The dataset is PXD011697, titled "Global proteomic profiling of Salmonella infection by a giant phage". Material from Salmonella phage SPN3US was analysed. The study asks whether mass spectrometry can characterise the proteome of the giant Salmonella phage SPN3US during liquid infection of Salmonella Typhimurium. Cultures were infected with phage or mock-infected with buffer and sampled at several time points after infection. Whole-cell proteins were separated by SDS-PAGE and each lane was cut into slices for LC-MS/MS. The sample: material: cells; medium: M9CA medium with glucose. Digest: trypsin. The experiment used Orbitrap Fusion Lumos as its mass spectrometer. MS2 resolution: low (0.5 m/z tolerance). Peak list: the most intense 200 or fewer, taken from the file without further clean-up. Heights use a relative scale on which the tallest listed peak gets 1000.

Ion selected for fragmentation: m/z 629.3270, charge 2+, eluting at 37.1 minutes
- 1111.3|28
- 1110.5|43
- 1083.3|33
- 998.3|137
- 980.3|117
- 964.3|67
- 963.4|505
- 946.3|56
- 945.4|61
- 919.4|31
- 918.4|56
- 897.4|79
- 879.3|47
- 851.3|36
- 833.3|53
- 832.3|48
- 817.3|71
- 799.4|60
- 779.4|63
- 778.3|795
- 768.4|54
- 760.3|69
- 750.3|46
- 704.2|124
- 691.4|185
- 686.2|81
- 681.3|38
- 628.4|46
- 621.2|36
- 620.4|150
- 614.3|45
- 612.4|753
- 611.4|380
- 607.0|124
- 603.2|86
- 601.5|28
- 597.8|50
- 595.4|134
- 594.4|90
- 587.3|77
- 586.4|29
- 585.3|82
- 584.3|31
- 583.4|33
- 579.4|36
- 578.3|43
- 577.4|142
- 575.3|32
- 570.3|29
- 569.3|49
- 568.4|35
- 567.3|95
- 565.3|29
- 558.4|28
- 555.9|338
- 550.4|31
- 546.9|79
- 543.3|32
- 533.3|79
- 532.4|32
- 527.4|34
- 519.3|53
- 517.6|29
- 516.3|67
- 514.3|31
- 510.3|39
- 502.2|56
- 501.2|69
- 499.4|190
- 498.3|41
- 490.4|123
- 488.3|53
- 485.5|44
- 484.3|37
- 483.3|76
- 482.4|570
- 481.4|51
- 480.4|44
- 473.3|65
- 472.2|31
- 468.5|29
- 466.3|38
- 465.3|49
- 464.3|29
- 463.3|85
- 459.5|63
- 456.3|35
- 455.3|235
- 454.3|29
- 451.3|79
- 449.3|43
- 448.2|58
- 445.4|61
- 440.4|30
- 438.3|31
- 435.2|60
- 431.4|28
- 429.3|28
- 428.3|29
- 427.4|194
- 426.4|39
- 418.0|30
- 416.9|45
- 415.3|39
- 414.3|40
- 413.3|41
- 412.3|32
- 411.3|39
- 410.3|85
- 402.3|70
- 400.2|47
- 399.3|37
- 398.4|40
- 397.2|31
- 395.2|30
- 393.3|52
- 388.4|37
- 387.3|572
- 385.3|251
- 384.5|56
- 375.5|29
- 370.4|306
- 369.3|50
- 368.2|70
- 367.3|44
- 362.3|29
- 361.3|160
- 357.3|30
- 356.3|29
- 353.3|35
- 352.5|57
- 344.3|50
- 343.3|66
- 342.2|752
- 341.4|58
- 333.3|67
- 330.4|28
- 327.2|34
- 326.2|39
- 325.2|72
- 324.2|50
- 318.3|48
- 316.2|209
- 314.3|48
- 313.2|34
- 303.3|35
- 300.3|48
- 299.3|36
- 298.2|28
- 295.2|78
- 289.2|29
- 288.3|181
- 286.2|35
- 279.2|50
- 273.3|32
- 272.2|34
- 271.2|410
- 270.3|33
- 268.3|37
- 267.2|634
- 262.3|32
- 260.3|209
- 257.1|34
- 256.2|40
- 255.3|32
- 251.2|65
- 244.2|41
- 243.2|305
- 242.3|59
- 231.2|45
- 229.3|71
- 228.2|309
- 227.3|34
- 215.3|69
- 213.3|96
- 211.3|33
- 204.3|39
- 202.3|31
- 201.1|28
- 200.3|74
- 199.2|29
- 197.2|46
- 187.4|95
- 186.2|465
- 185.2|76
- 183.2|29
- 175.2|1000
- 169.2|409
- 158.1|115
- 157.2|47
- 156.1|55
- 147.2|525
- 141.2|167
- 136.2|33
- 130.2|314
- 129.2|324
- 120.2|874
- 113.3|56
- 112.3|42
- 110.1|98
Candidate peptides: {"FFK(cam)SNSETIK": 0.90}
Mods: carbamidomethylation on K3
Elemental formula: C57H88N14O18
Precursor error: -0.5 ppm
Share of listed intensity explained: 26%
Backbone bonds with an ion: 9 of 9
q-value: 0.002
Neutral mass: 1256.639 Da
Identified fragments: 778.3 [y7], 267.2 [a2], 482.4 [y8 2+], 147.2 [y1], 963.4 [y8], 555.9 [y9 2+], 129.2 [y1-H2O], 260.3 [y2], 691.4 [y6], 361.3 [y3], 620.4 [parent-H2O 2+], 577.4 [y5], 998.3 [b8], 490.4 [y4], 980.3 [b8-H2O], 567.3 [b4], 463.3 [b3-NH3], 897.4 [b7], 964.3 [y8 13C], 779.4 [y7 13C], 768.4 [b6], 578.3 [y5 13C], 681.3 [b5], 568.4 [b4 13C], 464.3 [b3-NH3 13C], 362.3 [y3 13C]